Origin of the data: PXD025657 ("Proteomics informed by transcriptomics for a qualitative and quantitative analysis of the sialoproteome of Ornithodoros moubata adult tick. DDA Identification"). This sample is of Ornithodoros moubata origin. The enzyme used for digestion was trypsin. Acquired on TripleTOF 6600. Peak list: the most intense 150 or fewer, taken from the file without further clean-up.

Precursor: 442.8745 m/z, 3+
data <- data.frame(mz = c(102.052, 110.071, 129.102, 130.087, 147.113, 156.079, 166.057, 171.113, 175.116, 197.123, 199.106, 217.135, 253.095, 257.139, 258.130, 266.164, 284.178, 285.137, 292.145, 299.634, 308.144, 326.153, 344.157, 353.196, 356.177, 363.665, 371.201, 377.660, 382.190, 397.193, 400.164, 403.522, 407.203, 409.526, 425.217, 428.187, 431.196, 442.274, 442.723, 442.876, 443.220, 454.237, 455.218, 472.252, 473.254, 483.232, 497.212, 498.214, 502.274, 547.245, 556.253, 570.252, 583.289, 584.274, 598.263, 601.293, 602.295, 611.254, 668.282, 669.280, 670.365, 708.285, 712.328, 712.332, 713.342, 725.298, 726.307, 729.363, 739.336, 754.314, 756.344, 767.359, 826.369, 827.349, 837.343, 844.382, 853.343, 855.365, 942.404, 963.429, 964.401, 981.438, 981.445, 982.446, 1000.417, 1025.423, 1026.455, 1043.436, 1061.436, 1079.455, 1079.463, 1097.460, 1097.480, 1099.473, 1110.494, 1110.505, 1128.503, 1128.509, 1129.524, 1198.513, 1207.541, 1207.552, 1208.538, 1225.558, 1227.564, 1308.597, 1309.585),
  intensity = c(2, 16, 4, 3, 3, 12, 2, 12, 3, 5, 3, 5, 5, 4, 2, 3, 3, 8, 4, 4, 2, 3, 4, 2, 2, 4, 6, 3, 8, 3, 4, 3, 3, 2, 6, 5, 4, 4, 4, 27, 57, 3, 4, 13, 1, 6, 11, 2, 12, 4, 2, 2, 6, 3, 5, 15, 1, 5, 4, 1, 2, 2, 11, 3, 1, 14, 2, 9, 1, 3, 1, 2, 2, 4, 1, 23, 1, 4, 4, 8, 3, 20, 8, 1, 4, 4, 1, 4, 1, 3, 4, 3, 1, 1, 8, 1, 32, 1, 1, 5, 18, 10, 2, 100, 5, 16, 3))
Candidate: TPFHDQETSHK
Match probability: 99%
Modifications: none | Calculated mass: 1325.6000 Da | Bond coverage: 10 of 10 | Measured neutral mass: 1325.602 Da | Order taken from the database: none
Fragment ions:
y1 147.113
y3 371.201
y4 472.252
y5 601.293
y6 729.363
y7 844.382
y8 981.438
y9 1128.509
y10 1225.558
b2 199.106
b4 483.232
b5 598.263
b5²⁺ 299.634
b6²⁺ 363.665
b7 855.365
b7²⁺ 428.187
b9 1043.436
y1-H2O 129.102
y1-NH3 130.087
y3-H2O 353.196
y4-H2O 454.237
y4-NH3 455.218
y5-H2O 583.289
y5-NH3 584.274
y5-H2O²⁺ 292.145
y6-NH3 712.328
y6-H2O²⁺ 356.177
y7-H2O 826.369
y7-NH3 827.349
y8-H2O 963.429
y8-NH3 964.401
y9-H2O 1110.494
y9-NH3²⁺ 556.253
y10-H2O 1207.552
b7-H2O 837.343
b9-H2O 1025.423
a2 171.113
precursor³⁺ 442.876
int HD 253.095
int FH-CO 257.139
int FH 285.137
int PFH 382.190
int FHD 400.164
int PFHD 497.212
int PFHDQE 754.314
H immonium 110.071
y4 M+1 473.254
int PFHD M+1 498.214
y5 M+1 602.295
y8 M+1 982.446